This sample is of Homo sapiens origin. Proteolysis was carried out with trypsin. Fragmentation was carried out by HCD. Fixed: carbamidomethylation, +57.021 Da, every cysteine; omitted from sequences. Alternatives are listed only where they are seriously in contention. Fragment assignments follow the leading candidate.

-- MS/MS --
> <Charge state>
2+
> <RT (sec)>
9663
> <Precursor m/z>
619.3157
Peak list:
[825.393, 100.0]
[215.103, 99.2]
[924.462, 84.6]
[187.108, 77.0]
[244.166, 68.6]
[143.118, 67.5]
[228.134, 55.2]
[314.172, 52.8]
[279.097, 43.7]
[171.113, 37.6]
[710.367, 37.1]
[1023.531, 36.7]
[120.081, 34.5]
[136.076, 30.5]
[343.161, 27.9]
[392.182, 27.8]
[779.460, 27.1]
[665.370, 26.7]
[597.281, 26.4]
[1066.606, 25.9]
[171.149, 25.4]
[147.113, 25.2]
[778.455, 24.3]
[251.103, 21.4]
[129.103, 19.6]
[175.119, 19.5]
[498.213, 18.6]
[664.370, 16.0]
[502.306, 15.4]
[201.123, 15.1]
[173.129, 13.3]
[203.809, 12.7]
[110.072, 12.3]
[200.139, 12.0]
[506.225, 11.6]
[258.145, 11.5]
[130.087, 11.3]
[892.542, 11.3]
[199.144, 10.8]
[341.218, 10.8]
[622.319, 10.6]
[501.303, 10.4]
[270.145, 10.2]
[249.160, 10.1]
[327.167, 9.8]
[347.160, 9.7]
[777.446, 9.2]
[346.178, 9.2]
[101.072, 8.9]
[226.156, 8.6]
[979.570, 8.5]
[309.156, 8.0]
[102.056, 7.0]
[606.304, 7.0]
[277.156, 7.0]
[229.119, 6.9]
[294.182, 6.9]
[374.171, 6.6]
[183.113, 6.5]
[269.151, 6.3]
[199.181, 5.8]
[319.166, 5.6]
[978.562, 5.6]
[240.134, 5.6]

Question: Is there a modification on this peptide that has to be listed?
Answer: Negative.

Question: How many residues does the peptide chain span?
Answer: It has 10 residues.

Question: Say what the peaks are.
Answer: y1 +R at 175.119, y3 +CY at 498.213, y4 +V at 597.281, y5 +L at 710.367, y6 +D at 825.393, y7 +V at 924.462, y8 +V at 1023.531, b2 +DV at 215.103, b3 +V at 314.172, a2 at 187.108, Y immonium at 136.076

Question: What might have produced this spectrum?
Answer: DVVVDLVCYR
ID confidence: 0.99

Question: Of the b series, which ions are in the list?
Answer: b2 and b3.

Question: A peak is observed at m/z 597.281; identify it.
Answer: The peak at m/z 597.281 is the ion y4, which here means the last 4 residues (VCYR), charge 1+.